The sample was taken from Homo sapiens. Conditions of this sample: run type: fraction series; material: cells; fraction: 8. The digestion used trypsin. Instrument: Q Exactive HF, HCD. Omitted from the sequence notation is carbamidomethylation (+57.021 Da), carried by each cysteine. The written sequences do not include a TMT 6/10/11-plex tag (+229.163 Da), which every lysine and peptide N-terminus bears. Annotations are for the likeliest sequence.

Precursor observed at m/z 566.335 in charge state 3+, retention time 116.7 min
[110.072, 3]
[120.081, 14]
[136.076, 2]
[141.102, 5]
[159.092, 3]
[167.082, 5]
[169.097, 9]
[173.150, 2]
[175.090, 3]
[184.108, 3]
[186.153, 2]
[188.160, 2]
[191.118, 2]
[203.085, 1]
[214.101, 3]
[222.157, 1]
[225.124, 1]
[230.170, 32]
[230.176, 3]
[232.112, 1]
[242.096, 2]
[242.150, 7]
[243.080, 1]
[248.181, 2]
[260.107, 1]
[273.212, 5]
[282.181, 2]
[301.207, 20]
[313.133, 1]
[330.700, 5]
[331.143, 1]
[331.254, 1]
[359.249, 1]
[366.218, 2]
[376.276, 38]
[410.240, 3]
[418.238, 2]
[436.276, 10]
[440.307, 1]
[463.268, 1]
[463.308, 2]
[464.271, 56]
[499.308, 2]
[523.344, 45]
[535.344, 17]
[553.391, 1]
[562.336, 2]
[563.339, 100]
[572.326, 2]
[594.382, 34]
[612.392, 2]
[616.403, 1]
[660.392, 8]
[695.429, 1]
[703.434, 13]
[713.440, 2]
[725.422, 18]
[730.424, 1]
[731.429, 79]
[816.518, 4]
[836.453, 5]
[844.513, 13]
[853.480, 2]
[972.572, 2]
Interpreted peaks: 376.276 [y1], 523.344 [y2], 594.382 [y3], 725.422 [y4], 853.480 [y5], 301.207 [b1], 464.271 [b2], 563.339 [b3], 660.392 [b4], 731.429 [b5], 844.513 [b6], 972.572 [b7], 359.249 [y1-17], 836.453 [y5-17], 273.212 [a1], 436.276 [a2], 535.344 [a3], 703.434 [a5], 816.518 [a6], 141.102 [int(PA-28)], 169.097 [int(PA)], 175.090 [int(MA-28)], 203.085 [int(MA)], 232.112 [int(QM-28)], 242.150 [int(LQ)], 260.107 [int(QM)], 282.181 [int(PAL)], 331.143 [int(QMA)], 410.240 [int(PALQ)], 120.081 [imm(F)], 136.076 [imm(Y)], 230.170 [cleaved tag]
Best hit: AYVPALQMAFK
Chance of being right: 0.99
Also possible: none in contention
Modifications: only the fixed ones
Theoretical neutral mass: 1695.9788 Da
Matched intensity: 90%
Bonds covered: 10 of 10
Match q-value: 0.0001
Precursor neutral mass: 1695.983 Da